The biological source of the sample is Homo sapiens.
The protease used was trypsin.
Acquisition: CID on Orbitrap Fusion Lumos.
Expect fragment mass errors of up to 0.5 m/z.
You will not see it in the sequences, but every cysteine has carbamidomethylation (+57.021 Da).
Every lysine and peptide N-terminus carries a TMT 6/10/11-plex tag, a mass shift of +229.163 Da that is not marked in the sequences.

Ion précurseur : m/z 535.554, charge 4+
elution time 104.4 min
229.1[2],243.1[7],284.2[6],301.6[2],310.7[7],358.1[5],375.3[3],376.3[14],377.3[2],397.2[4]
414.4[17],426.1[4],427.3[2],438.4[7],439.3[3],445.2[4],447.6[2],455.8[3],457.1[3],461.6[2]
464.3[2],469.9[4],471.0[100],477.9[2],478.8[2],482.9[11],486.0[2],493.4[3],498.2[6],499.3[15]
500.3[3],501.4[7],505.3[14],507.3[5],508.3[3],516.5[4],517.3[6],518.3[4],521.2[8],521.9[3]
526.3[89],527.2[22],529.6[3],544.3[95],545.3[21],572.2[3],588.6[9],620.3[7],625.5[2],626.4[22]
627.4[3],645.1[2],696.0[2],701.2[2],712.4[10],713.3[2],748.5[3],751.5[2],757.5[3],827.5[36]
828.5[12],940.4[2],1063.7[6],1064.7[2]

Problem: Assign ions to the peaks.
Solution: y1 +K (376.3); y2 +E (505.3); y3 +D (620.3); y3++ (310.7); y8++ (588.6); y11++ +PQL (757.5); b4 (626.4); b7++ +PQL (482.9); b8 +V (1063.7); b11++ +PET (696.0); a3 (499.3); y1 isotope (377.3); b4 isotope (627.4); b8 isotope (1064.7)

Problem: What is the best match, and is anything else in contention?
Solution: SLPVPQLVPETEDEK (confident)

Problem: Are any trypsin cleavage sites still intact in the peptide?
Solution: None present.

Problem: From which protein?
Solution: Cytosolic acyl coenzyme A thioester hydrolase (ACOT7, O00154), residues 341 to 355.

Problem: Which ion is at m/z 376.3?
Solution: Peak at m/z 376.3, assigned y1: the last residue (K), charge 1+.

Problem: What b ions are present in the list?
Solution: b4, b7, b8 and b11.